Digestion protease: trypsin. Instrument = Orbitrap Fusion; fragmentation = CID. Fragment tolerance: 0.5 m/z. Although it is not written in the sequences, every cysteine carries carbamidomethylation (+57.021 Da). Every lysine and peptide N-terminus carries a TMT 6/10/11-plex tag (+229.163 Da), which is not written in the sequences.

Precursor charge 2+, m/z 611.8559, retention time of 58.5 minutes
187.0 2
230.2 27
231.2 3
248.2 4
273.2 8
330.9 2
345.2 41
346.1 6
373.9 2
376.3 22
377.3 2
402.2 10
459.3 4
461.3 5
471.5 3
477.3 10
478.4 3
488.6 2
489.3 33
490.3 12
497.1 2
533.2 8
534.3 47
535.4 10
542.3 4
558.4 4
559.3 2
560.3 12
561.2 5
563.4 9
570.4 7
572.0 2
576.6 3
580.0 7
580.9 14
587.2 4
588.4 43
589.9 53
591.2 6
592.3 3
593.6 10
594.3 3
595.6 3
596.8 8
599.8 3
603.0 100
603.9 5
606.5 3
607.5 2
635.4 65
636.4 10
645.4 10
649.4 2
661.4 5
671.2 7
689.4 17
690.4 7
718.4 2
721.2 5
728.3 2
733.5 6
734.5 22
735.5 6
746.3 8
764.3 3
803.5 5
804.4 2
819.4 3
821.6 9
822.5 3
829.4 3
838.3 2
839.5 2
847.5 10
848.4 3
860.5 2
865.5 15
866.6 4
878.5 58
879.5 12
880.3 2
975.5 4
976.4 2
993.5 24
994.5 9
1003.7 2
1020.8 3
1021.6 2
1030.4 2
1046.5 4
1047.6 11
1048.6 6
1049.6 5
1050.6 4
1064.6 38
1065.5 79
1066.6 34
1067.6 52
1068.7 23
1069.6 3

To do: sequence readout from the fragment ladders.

A precursor at m/z 611.8559 with charge 2+ means a neutral mass of 1221.697 Da.

y series read C-terminus first; origin at water plus a proton (19.018):
y1 376.3: +357.3 = K(+229.16)
y2 477.3: +101.0 = T
y3 534.3: +57.0 = G
y4 635.4: +101.1 = T
y5 734.5: +99.1 = V
y6 821.6: +87.1 = S
y7 878.5: +56.9 = G
Difference between MH+ and the last y ion: 344.2 = D with the terminal +229.16

Beginning at a proton (1.007), read the b ions from the N-terminus:
b1 345.2: +344.2 = D with the terminal +229.16
b2 402.2: +57.0 = G
b3 489.3: +87.1 = S
b4 588.4: +99.1 = V
b5 689.4: +101.0 = T
b6 746.3: +56.9 = G
b7 847.5: +101.2 = T
Gap from the last b ion to MH+ - H2O: 357.2 = K(+229.16)

Calculated mass 1221.697 Da; matched peptide DGSVTGTK.

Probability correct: 99%
Fragment ions: p-18(2+) at 603.0; y4 at 635.4; y7 at 878.5; y3 at 534.3; b4 at 588.4; b1 at 345.2; b3 at 489.3; y5 at 734.5; y1 at 376.3; b5 at 689.4; a4 at 560.3; y7 M+1 at 879.5; b3 M+1 at 490.3; b7 at 847.5; y4 M+1 at 636.4; b2 at 402.2; y3 M+1 at 535.4; y2 at 477.3; y6 at 821.6; b6 at 746.3; b5 M+1 at 690.4; b4-18 at 570.4; y5 M+1 at 735.5; y6-18 at 803.5; a3 at 461.3; a5 at 661.4; y2-18 at 459.3; b7 M+1 at 848.4; b7-18 at 829.4; y2 M+1 at 478.4; y6 M+1 at 822.5; a7 at 819.4; b6-18 at 728.3; y1 M+1 at 377.3; y7-18 at 860.5